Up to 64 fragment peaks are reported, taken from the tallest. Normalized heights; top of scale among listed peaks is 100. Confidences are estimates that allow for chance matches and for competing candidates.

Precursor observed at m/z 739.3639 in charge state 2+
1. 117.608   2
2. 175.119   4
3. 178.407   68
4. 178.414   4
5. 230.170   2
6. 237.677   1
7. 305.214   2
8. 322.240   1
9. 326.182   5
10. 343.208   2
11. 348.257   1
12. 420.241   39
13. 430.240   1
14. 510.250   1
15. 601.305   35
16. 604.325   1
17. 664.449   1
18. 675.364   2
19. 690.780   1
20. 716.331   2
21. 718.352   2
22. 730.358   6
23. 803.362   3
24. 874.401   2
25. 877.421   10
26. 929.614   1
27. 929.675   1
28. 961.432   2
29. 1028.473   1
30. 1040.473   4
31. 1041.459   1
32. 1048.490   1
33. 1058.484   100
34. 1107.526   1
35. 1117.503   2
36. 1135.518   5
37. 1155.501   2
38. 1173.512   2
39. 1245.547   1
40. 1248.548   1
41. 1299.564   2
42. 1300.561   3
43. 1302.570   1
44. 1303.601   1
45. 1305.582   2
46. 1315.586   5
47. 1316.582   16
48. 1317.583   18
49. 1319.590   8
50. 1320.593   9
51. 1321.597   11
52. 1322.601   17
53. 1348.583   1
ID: (tmtpro)-DPSASN(deam)GGGSPAR (99%)
Modifications: a TMTpro tag on the N-terminus and deamidation on N6
Cleavages seen: 9 of 12
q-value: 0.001
Marked peaks:
1. 117.608   2 (?)
2. 175.119   4 (y1+)
3. 178.407   68 (?)
4. 178.414   4 (?)
5. 230.170   2 (?)
6. 237.677   1 (?)
7. 305.214   2 (cleaved tag)
8. 322.240   1 (?)
9. 326.182   5 (y3-NH3+)
10. 343.208   2 (y3+)
11. 348.257   1 (?)
12. 420.241   39 (b1+)
13. 430.240   1 (y4+)
14. 510.250   1 (?)
15. 601.305   35 (y7+)
16. 604.325   1 (b3+)
17. 664.449   1 (?)
18. 675.364   2 (b4+)
19. 690.780   1 (?)
20. 716.331   2 (y8+)
21. 718.352   2 (?)
22. 730.358   6 (precursor-H2O++)
23. 803.362   3 (y9+)
24. 874.401   2 (y10+)
25. 877.421   10 (b6+)
26. 929.614   1 (?)
27. 929.675   1 (?)
28. 961.432   2 (y11+)
29. 1028.473   1 (?)
30. 1040.473   4 (y12-H2O+)
31. 1041.459   1 (y12-NH3+)
32. 1048.490   1 (b9+)
33. 1058.484   100 (y12+)
34. 1107.526   1 (a10+)
35. 1117.503   2 (b10-H2O+)
36. 1135.518   5 (b10+)
37. 1155.501   2 (?)
38. 1173.512   2 (?)
39. 1245.547   1 (?)
40. 1248.548   1 (?)
41. 1299.564   2 (?)
42. 1300.561   3 (?)
43. 1302.570   1 (?)
44. 1303.601   1 (b12+)
45. 1305.582   2 (?)
46. 1315.586   5 (?)
47. 1316.582   16 (?)
48. 1317.583   18 (?)
49. 1319.590   8 (?)
50. 1320.593   9 (?)
51. 1321.597   11 (?)
52. 1322.601   17 (?)
53. 1348.583   1 (?)

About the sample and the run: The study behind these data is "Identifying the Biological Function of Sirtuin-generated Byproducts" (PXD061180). Material from Homo sapiens was analysed. The sample: strain: HCT116; material: cell lysate; extract: soluble fraction after 48-58 °C heat gradient; multiplexed treatments: water control, O-acetyl-ADP-ribose, ADP-ribose, nicotinamide, NAD, AMP (1 mM each). Proteolysis was carried out with trypsin. The spectra come from Orbitrap Fusion Lumos, and fragmentation was by HCD.